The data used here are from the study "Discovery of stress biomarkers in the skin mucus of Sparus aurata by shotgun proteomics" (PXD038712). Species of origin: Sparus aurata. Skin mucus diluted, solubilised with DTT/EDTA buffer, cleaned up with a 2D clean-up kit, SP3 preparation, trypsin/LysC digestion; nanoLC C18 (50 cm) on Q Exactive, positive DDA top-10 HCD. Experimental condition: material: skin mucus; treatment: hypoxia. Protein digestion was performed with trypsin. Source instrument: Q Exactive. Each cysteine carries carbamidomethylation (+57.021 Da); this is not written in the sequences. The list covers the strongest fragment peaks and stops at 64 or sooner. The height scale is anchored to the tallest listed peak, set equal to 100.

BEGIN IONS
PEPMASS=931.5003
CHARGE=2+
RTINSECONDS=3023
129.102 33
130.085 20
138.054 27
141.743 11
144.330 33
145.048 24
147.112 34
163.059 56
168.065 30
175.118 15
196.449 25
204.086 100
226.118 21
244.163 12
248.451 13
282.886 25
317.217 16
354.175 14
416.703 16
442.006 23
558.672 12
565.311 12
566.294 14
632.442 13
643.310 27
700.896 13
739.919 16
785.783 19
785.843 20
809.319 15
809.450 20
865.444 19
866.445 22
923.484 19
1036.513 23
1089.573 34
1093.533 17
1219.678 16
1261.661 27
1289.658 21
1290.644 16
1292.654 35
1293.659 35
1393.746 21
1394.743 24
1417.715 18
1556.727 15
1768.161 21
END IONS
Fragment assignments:
y1 +K	147.112
y3 +GL	317.217
y13	1219.678
b7	643.310
b12	1036.513
b13 +G	1093.533
b15 +PV	1289.658
b16 +Q	1417.715
y1-H2O	129.102
y1-NH3	130.085
y8-NH3	809.450
a15	1261.661
Best candidate: [+42.0106]-SAAGSARPGPAAGPVQQGLK (fairly confident)
Formula: C79H132N26O26; Theoretical neutral mass: 1860.9806 Da; Precursor error: +2.9 ppm; Bond coverage: 7 of 19; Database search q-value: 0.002; Source protein: Importin 9 (IPO9, A0A671XL07); Residues the ladder does not order: S1-R7, P8-A12, P14-V15, G18-L19